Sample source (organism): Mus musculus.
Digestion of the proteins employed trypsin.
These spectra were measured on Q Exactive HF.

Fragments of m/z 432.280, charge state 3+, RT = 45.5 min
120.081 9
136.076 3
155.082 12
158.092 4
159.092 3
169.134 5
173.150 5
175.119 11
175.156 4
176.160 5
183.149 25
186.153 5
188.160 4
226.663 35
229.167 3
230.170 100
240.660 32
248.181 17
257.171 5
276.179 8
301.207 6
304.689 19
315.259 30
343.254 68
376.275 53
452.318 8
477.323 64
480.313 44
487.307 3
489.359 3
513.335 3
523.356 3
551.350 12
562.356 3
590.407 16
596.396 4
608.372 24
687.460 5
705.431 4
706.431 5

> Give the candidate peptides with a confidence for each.
(tmt)-IHAGPITK(tmt) (firm)

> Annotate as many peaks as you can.
155.082: GP internal
230.170: whole tag
240.660: b2++
276.179: b3++
304.689: b4++
315.259: a1
343.254: b1
376.275: y1
452.318: a2
477.323: y2
480.313: b2
523.356: a3
551.350: b3
590.407: y3
608.372: b4
687.460: y4
705.431: b5

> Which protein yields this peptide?
26S proteasome regulatory subunit 10B (Psmc6, P62334), residues 315 to 322.

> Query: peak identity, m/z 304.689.
m/z 304.689 is b4++: the first 4 residues (IHAG), charge 2+.